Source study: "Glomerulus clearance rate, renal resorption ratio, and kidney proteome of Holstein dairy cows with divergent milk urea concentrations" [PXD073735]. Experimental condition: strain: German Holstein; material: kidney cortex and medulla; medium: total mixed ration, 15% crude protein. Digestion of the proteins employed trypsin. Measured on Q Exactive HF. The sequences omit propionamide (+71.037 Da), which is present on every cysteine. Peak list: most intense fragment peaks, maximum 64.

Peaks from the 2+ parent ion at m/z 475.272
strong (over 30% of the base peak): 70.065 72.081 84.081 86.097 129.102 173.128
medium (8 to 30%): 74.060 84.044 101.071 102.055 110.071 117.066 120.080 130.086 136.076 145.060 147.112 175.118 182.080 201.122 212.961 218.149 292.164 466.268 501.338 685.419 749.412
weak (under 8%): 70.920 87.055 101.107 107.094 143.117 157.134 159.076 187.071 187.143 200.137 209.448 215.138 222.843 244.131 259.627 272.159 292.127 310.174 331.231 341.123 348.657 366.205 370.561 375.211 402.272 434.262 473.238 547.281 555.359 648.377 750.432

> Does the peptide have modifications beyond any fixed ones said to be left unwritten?
Yes, namely oxidation on M4.

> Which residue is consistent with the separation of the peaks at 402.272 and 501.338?
Gap 99.066: valine (V), residue mass 99.068.

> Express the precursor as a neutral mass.
The calculation (m/z − 1.00728) × 2 returns 948.529 Da.

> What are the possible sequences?
1) SLTM(ox)VAIAK, probability 99%

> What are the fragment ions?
{"72.081": "immonium V", "74.060": "immonium T", "84.081": "immonium K-NH3", "86.097": "immonium L/I", "101.107": "immonium K", "129.102": "y1-H2O", "130.086": "y1-NH3", "147.112": "y1", "173.128": "a2", "187.143": "LT-CO internal", "200.137": "y2-H2O", "201.122": "b2", "215.138": "LT internal", "218.149": "y2", "331.231": "y3", "366.205": "y7-H2O 2+", "375.211": "y7 2+", "402.272": "y4", "466.268": "precursor-H2O 2+", "501.338": "y5", "648.377": "y6", "685.419": "y7-CH4SO", "749.412": "y7"}

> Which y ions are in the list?
y1, y2, y3, y4, y5, y6 and y7.

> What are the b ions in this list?
b2.

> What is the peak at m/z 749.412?
What appears at m/z 749.412 is y7, namely the last 7 residues (TMVAIAK), charge 1+.

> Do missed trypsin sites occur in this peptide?
It has none.